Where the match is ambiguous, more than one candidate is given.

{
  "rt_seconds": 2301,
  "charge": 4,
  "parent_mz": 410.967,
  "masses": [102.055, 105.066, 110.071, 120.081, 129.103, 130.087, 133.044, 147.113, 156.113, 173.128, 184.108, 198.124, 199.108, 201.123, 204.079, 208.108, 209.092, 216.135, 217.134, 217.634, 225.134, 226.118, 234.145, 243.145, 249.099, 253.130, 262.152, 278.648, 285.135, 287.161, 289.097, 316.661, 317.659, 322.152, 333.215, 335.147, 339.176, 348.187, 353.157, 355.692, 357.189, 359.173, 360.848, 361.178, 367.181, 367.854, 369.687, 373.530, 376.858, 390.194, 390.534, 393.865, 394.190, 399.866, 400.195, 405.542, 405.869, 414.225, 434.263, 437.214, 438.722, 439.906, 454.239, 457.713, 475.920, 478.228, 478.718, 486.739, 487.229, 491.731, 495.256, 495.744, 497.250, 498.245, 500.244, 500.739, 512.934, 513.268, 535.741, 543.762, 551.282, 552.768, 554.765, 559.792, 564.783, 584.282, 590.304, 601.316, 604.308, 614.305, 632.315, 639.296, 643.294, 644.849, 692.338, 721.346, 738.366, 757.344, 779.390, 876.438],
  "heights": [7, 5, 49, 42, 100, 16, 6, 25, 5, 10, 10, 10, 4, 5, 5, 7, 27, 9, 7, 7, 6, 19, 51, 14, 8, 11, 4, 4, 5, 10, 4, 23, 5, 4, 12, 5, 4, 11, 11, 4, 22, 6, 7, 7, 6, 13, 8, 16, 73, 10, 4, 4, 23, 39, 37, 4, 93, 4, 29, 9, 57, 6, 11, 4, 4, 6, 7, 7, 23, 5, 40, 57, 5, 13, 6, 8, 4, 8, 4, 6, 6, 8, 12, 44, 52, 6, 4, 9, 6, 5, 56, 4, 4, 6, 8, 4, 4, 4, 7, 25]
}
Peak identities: y1 at 147.11; y2 at 234.15; y3 at 333.22; y4 at 434.26; y4(2+) at 217.63; y12(2+) at 644.85; y13(3+) at 475.92; b3 at 353.16; b6 at 692.34; b10(2+) at 554.77; b11(2+) at 604.31; y1-18 at 129.10; y1-17 at 130.09; y2-18 at 216.14; y6-17(2+) at 287.16; b3-18 at 335.15; imm E at 102.06; imm H at 110.07; imm C(cam) at 133.04
Top candidate: SQHPELKC[Carbamidomethyl]AGVTVSK
Confidence: firm
Molecular formula: C69H117N21O23S; Theoretical neutral mass: 1639.8352 Da; Bond coverage: 8 of 14; Precursor neutral mass: 1639.839 Da; Specificity: one end was not made by the enzyme

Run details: Digestion of the proteins employed trypsin. MS2 spectra: HCD, acquired on Orbitrap Exploris 480.